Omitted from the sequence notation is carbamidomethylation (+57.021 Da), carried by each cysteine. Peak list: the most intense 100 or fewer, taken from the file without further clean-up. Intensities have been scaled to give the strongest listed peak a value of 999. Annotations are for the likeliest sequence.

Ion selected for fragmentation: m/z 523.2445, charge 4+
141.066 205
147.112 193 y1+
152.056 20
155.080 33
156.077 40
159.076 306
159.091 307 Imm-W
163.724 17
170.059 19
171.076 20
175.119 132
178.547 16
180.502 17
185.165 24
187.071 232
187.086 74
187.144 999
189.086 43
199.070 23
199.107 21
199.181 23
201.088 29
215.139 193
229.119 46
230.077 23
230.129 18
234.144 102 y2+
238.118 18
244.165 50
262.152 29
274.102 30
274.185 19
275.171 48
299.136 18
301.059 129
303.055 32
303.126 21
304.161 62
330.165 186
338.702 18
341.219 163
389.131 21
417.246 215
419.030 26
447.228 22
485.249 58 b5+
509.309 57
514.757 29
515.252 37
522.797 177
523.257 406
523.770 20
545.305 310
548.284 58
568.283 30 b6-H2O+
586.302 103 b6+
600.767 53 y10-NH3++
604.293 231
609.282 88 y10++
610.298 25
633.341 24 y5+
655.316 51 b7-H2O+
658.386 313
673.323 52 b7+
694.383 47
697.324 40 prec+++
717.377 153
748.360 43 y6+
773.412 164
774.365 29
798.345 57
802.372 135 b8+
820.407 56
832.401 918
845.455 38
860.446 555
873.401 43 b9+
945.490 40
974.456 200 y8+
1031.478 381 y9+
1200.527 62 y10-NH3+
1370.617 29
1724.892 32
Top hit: AARGETSEAWGPEDHYVSK (99%)
Elemental formula: C90H132N26O32
Theoretical neutral mass: 2088.9501 Da
Matched intensity: 21%
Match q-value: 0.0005
Neutral mass: 2088.949 Da

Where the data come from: organism=Caenorhabditis elegans. Recorded for this sample: material: whole worm lysate, RNA bait pulldown; time: gravid adult; medium: NGM plates with E. coli HB101. Proteins were proteolysed with trypsin. Note that the instrument was Q Exactive. Multiply charged fragments may be listed at their singly charged m/z, since the data were charge-deconvoluted.